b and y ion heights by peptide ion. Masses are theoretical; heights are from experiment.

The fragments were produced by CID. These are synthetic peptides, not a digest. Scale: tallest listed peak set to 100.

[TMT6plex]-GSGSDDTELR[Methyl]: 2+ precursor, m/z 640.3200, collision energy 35
189.135 7 y1
287.192 4 b1
302.219 73 y2
374.224 4 b2
425.201 2 y7++
431.261 5 y3
518.277 5 b4
532.309 76 y4
633.304 30 b5
647.336 19 y5
748.331 92 b6
762.363 2 y6
849.395 13 y7
906.416 5 y8
978.421 100 b8
993.448 6 y9
1091.505 26 b9

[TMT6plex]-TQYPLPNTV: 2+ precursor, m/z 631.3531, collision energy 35
219.134 1 y2
430.230 53 y4
459.276 2 b2
543.314 1 y5
622.340 100 b3
640.366 14 y6
803.430 3 y7
832.477 73 b5
931.488 1 y8
1043.572 4 b7

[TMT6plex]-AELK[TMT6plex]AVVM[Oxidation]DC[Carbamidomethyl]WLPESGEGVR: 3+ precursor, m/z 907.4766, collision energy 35
450.800 4 b4++
472.246 4 y9++
486.318 12 b5++
535.852 24 b6++
585.387 28 b7++
604.305 12 y6
658.904 8 b8++
716.418 44 b9++
733.348 12 y7
796.433 16 b10++
825.866 4 y14++
830.400 68 y8
875.400 48 y15++
889.473 100 b11++
943.484 12 y9
946.015 32 b12++
1059.062 12 b14++
1070.697 8 b6
1089.548 4 y17++
1129.564 8 y10
1146.090 4 y18++
1169.766 4 b7
1195.610 12 b17++
1273.655 12 b19++
1289.594 28 y11
1404.621 4 y12

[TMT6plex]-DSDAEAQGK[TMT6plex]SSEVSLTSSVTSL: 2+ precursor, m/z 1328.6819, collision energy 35
432.229 5 b2
547.256 100 b3
618.293 15 b4
694.362 3 y7
747.336 44 b5
767.891 3 b11++
818.373 35 b6
827.459 3 y14++
832.412 63 b12++
881.947 34 b13++
894.478 3 y9
925.463 34 b14++
946.432 39 b7
982.005 66 b15++
1003.453 10 b8
1020.039 6 y18++
1032.528 76 b16++
1055.557 2 y19++
1076.045 47 b17++
1113.071 5 y20++
1119.561 84 b18++
1156.587 39 y21++
1169.095 81 b19++
1219.619 92 b20++
1263.135 47 b21++
1296.653 19 y13
1360.711 24 b9
1447.743 8 b10
1534.775 6 b11
1653.911 8 y14
1663.818 26 b12
1710.932 19 y15
1762.886 42 b13
1838.991 6 y16
1849.918 8 b14
1910.028 11 y17
1963.002 13 b15

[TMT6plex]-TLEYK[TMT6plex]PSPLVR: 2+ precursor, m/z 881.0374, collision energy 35
331.218 17 b1
444.302 25 b2
484.324 11 y4
513.337 5 y7++
547.337 8 b5++
571.356 4 y5
573.345 66 b3
594.869 57 y8++
595.863 2 b6++
639.379 5 b7++
659.390 12 y9++
668.409 100 y6
687.905 2 b8++
715.932 21 y10++
736.408 19 b4
744.447 44 b9++
793.982 54 b10++
1025.667 31 y7
1093.666 86 b5
1188.730 76 y8
1190.719 5 b6
1277.751 15 b7
1317.773 33 y9
1430.857 37 y10
1487.887 12 b9
1586.956 57 b10

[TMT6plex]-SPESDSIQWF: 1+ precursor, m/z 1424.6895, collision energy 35
543.298 9 b3
630.330 5 b4
745.357 61 b5
832.389 32 b6
945.473 40 b7
1073.531 100 b8
1108.495 25 y9
1259.611 75 b9

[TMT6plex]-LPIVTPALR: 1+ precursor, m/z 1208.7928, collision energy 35
343.254 11 b1
440.307 7 b2
456.293 15 y4
553.391 33 b3
557.341 6 y5
652.460 72 b4
656.409 5 y6
753.507 100 b5
769.493 1 y7
850.560 2 b6
866.546 22 y8
921.597 46 b7
1034.681 82 b8

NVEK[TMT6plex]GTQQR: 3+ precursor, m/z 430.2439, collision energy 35
175.119 2 y1
214.119 25 b2
303.178 3 y2
343.161 8 b3
350.713 20 b4++
379.224 5 b5++
473.785 24 y6++
493.777 2 b7++
532.284 6 y4
538.307 100 y7++
557.806 2 b8++
587.841 2 y8++
589.305 28 y5
700.419 2 b4

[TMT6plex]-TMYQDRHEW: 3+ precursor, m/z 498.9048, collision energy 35
205.097 9 y1
314.154 8 y4++
331.218 2 b1
334.140 2 y2
435.696 2 y6++
462.258 12 b2
471.199 2 y3
512.758 24 b6++
581.287 100 b7++
582.748 3 y8++
625.322 8 b3
627.300 2 y4
645.809 56 b8++
742.327 6 y5
753.380 1 b4
868.407 9 b5
870.385 3 y6
1024.508 1 b6

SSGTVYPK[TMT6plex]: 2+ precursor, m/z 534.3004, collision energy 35
175.071 6 b2
333.140 7 b4
368.234 3 y4++
376.276 35 y1
418.758 5 y5++
432.209 39 b5
447.268 8 y6++
473.328 100 y2
490.784 12 y7++
595.272 47 b6
636.392 88 y3
692.325 9 b7
735.460 14 y4
836.508 1 y5
893.529 6 y6

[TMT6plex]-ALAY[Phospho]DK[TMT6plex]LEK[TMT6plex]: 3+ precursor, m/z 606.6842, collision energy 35
301.207 9 b1
376.276 11 y1
414.291 8 b2
485.328 5 b3
488.334 100 y4++
505.318 9 y2
545.847 3 y5++
600.825 9 b6++
618.402 7 y3
657.367 8 b7++
667.362 7 y6++
702.881 17 y7++
721.888 19 b8++
728.358 2 b4
759.423 21 y8++
843.385 48 b5
975.660 1 y4